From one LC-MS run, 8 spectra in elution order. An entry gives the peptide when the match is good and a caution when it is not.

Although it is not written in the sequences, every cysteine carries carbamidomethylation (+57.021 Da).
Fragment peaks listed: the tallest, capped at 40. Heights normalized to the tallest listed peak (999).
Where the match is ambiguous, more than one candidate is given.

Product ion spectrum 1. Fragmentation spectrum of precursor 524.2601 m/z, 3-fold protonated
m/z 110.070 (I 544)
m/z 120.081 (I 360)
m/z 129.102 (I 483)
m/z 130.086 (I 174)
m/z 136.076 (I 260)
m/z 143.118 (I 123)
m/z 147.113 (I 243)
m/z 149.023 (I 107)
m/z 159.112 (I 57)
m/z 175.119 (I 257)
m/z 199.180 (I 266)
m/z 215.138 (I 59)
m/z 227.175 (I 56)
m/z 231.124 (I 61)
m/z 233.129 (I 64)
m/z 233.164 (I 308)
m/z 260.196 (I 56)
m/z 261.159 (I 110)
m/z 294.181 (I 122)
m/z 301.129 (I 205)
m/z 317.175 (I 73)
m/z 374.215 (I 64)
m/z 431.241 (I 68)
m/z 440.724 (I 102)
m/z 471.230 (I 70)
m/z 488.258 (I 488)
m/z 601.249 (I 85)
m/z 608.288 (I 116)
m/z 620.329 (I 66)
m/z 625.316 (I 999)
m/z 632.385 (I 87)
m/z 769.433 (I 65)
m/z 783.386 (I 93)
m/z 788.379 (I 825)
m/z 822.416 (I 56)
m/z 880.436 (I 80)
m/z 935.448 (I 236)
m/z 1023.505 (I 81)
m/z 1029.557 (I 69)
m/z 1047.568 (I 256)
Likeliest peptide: LLEGAHEM[Oxidation]DKHFK
Estimated probability: 90%
Modified residues: oxidation on M8 | Backbone bonds with an ion: 4 of 12 | Protein's organism: Schistosoma mansoni
Peak annotations:
imm. H: 110.070
y1-18: 129.102
imm. F: 120.081
a2: 199.180
y1: 147.113
y1-17: 130.086
y2: 294.181
y8-64: 1023.505
y3: 431.241
b2: 227.175
Probable co-eluting peptide: LFYHNQAR/2 at m/z 524.77, with y1 175.119, b2 261.159, y3 374.215, y4 488.258, y5 625.316, y6 788.379, y7 935.448

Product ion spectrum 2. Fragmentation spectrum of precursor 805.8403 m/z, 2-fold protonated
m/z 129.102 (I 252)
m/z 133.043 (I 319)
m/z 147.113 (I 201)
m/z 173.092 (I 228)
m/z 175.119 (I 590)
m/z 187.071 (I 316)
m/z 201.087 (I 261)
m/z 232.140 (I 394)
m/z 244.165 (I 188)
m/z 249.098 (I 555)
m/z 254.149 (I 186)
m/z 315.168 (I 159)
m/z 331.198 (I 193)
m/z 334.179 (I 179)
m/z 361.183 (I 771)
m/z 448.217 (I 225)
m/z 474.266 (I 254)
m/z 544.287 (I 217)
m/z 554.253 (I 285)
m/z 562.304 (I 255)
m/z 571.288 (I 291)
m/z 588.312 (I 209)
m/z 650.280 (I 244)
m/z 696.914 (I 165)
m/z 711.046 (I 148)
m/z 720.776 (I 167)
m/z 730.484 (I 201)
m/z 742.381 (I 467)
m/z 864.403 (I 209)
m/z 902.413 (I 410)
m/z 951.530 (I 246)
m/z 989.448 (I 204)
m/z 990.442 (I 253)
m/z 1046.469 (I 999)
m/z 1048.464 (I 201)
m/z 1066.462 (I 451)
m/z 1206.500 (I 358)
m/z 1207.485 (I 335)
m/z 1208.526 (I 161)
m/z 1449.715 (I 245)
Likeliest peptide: AEESQSDTLSDASDR
Estimated probability: 99%
Modified residues: none | Backbone bonds with an ion: 7 of 14 | Protein's organism: Schistosoma mansoni
Peak annotations:
y1: 175.119
y10: 1066.462
b2: 201.087
y6: 650.280
a2: 173.092
y4: 448.217
y8: 864.403
b10: 1048.464

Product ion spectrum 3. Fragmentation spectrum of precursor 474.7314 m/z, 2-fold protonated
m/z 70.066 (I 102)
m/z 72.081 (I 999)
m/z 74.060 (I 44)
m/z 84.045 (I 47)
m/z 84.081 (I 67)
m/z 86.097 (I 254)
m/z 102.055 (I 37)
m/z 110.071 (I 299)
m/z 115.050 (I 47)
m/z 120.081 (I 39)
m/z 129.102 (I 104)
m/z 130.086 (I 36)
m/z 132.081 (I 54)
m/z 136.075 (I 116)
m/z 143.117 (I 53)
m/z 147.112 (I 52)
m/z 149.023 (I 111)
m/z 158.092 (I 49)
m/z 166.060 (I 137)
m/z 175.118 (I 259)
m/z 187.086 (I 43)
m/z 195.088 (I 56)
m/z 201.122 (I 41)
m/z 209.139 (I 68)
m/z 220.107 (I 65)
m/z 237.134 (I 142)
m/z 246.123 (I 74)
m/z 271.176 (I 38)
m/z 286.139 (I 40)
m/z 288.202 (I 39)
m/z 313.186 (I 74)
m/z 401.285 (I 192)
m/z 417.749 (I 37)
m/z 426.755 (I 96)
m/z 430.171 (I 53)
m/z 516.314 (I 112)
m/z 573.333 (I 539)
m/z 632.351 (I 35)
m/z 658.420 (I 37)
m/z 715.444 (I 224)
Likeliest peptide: SWYEHVK
Estimated probability: 40%
Also possible: NDAMDLIR with an M+1 precursor (5%); something else (55%)
Peak annotations under the best match:
imm. V: 72.081
imm. H: 110.071
imm. Y: 136.075
y1-18: 129.102
a2: 246.123
imm. K-17: 84.081
int(YEH): 430.171
y1: 147.112
imm. E-18: 84.045
imm. E: 102.055
y1-17: 130.086

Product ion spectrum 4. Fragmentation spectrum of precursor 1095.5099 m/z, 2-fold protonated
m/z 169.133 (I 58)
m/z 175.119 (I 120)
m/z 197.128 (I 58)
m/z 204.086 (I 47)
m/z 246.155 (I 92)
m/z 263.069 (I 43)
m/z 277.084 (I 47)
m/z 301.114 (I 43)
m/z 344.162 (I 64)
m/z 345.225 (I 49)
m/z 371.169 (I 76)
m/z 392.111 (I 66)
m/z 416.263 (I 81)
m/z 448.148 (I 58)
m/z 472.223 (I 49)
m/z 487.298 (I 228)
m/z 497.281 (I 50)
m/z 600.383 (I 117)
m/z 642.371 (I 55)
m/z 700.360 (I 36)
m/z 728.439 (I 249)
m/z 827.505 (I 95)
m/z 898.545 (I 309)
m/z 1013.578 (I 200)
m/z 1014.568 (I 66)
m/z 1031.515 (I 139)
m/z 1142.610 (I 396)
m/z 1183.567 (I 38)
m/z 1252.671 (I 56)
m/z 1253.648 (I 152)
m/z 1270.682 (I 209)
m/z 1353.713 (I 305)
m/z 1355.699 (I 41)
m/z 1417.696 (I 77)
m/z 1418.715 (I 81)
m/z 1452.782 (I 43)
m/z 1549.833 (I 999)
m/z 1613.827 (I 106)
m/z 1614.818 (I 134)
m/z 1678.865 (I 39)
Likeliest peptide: NADM[Oxidation]EPVM[Oxidation]QEDAVQIAAVAR
Estimated probability: 99%
Modified residues: oxidation on M4 and oxidation on M8 | Backbone bonds with an ion: 16 of 19
Peak annotations:
y15-64: 1549.833
y11: 1142.610
y9: 898.545
y13-64: 1353.713
y7: 728.439
y5: 487.298
y12: 1270.682
y10: 1013.578
y12-17: 1253.648
y15 iso1: 1614.818
y1: 175.119
y6: 600.383
y15: 1613.827
y8: 827.505
y2: 246.155
y4: 416.263
y13: 1417.696
int(DM[Oxidation]E): 392.111
int(PVM[Oxidation]): 344.162
int(PV-28): 169.133
int(PV): 197.128
b4: 448.148
y12-18: 1252.671
y3: 345.225
int(PVM[Oxidation]Q): 472.223
int(M[Oxidation]E): 277.084
y14-64: 1452.782
int(DM[Oxidation]): 263.069
b3: 301.114
y16-64: 1678.865
y13-18^2: 700.360

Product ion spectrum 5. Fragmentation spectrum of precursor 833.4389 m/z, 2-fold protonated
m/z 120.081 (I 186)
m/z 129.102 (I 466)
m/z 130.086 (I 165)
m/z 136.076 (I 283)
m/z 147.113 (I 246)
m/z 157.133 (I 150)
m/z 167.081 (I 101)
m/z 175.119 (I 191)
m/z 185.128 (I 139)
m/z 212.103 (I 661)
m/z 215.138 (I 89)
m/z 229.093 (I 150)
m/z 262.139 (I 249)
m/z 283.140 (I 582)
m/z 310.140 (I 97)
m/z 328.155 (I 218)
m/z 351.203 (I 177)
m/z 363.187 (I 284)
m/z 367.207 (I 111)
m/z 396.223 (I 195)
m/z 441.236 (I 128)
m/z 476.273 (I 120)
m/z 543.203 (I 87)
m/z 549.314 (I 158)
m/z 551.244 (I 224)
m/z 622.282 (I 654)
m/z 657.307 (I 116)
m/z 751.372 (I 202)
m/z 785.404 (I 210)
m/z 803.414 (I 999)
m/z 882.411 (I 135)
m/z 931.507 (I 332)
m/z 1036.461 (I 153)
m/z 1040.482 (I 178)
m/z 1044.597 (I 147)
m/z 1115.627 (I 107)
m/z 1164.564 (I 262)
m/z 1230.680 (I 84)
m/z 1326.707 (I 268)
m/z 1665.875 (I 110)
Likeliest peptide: [Gln->pyro-Glu]-QDLPNALKPTELTDK
Estimated probability: 99%
Modified residues: cyclisation to pyroglutamate on the N-terminus | Backbone bonds with an ion: 8 of 14 | Protein's organism: Schistosoma mansoni
Peak annotations:
y7: 803.414
int(PN): 212.103
b6: 622.282
int(PNA): 283.140
y1-18: 129.102
y8: 931.507
y3: 363.187
y2: 262.139
y1: 147.113
b5: 551.244
y7-18: 785.404
b14-18^2: 751.372
int(LPNA): 396.223
y1-17: 130.086
y10-18^2: 549.314
int(AL-28): 157.133
y9: 1044.597
int(AL): 185.128
int(PTEL): 441.236
y4: 476.273
int(PTELTD): 657.307
precursor: 1665.875
y10: 1115.627
int(LT): 215.138

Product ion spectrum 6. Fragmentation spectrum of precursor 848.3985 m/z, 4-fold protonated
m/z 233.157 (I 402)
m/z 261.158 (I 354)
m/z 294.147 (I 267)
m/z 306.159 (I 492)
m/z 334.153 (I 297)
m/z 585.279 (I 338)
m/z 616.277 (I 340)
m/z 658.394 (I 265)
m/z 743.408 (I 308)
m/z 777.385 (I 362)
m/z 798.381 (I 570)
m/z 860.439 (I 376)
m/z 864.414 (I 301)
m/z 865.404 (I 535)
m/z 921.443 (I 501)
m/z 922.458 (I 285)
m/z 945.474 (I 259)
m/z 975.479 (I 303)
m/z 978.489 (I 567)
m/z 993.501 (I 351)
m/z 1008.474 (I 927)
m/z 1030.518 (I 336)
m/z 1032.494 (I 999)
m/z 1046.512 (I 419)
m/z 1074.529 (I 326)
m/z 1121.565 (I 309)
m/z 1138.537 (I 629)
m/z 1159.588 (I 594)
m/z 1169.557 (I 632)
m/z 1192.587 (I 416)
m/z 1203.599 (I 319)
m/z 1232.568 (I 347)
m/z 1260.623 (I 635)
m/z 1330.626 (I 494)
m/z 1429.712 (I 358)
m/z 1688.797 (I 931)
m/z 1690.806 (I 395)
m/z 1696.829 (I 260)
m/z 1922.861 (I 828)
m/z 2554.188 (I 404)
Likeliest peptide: SLHGHNHFVSDVVM[Oxidation]SSDGLYALSGSWDSTLR
Estimated probability: 90%
Modified residues: oxidation on M14 | Backbone bonds with an ion: 10 of 30
Peak annotations:
y9: 1008.474
b18: 1922.861
y8: 921.443
b12: 1330.626
y11: 1192.587
y6: 777.385
b13: 1429.712
b11^2: 616.277
y10: 1121.565
y7: 864.414

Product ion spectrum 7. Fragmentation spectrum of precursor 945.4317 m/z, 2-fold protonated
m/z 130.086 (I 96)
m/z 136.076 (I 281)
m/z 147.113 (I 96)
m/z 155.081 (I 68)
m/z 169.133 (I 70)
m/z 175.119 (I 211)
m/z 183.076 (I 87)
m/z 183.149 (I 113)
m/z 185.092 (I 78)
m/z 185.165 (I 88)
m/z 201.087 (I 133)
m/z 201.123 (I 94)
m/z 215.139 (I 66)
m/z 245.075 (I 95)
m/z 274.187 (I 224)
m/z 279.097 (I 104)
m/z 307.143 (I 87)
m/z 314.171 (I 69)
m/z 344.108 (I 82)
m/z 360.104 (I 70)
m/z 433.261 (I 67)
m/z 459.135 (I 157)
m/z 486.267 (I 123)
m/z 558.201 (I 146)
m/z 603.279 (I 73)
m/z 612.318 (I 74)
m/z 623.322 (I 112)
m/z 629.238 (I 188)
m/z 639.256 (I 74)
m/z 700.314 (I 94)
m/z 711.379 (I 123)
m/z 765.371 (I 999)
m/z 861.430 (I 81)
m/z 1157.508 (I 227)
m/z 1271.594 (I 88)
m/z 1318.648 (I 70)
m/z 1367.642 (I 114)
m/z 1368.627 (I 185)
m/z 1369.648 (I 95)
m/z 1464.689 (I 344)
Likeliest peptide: YDFPPINYDPVFCSR
Estimated probability: 90%
Modified residues: only the fixed ones | Backbone bonds with an ion: 6 of 14
Peak annotations:
y6: 765.371
y12: 1464.689
imm. Y: 136.076
y9: 1157.508
y1: 175.119
y11: 1367.642
b2: 279.097
int(PINYD): 603.279

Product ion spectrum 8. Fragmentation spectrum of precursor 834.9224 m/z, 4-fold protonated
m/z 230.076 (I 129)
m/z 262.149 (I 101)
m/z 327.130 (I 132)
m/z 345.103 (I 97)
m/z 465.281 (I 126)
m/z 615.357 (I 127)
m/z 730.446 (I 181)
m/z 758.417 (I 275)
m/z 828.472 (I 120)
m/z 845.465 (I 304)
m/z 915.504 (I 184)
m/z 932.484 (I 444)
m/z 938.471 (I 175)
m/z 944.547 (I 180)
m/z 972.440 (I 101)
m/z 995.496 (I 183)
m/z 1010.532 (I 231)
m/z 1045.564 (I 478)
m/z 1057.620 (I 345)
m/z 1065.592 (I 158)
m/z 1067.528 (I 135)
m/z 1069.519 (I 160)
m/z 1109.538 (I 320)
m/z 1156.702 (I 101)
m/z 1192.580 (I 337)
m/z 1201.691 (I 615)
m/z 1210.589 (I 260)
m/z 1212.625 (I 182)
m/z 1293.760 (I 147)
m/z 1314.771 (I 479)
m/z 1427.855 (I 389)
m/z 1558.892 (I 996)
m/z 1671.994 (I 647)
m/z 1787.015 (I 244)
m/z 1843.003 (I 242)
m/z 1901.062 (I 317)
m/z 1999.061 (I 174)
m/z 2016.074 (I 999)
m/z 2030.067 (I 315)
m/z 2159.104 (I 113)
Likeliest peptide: LGVSANSVHGYVIGEHGDSSVAVWSNVNVAGVR
Estimated probability: 60%
Also possible: something else (40%)
Peak annotations:
y27^3: 932.484
b23-18^2: 1109.538
y9: 915.504
b11-18: 1067.528
y6: 615.357
y8: 828.472

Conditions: Species sampled: Schistosoma mansoni. The sample: material: male posterior third (back end); time: adult, 45 days after mouse infection; sex: male. Digestion protease: trypsin.